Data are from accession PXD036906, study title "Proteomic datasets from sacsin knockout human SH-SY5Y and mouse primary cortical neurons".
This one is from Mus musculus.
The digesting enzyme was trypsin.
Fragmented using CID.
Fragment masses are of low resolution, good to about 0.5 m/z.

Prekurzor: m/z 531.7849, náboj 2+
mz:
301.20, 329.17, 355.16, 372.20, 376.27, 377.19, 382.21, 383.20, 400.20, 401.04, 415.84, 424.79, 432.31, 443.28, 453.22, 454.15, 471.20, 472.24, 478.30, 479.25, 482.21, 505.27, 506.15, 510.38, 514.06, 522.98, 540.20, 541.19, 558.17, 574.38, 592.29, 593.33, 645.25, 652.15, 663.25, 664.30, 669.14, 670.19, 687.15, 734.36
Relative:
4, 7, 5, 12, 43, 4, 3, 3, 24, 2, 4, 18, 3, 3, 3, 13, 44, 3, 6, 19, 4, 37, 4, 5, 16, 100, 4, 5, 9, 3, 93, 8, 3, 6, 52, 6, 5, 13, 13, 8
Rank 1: VDNAASEK(tmt)
Confidence in the match: confident, 99%
Mass error: -0.3 ppm
Matched intensity: 86%
Measured neutral mass: 1061.555 Da
Peak identities: 376.27 (y1), 505.27 (y2), 592.29 (y3), 663.25 (y4), 734.36 (y5), 424.79 (y6(2+)), 482.21 (y7(2+)), 329.17 (b3), 400.20 (b4), 471.20 (b5), 558.17 (b6), 687.15 (b7), 574.38 (y3-H2O), 645.25 (y4-H2O), 382.21 (b4-H2O), 453.22 (b5-H2O), 454.15 (b5-NH3), 540.20 (b6-H2O), 541.19 (b6-NH3), 669.14 (b7-H2O), 670.19 (b7-NH3), 522.98 (precursor-H2O(2+)), 377.19 (y1+i), 401.04 (b4+i), 472.24 (b5+i), 506.15 (y2+i), 593.33 (y3+i), 664.30 (y4+i)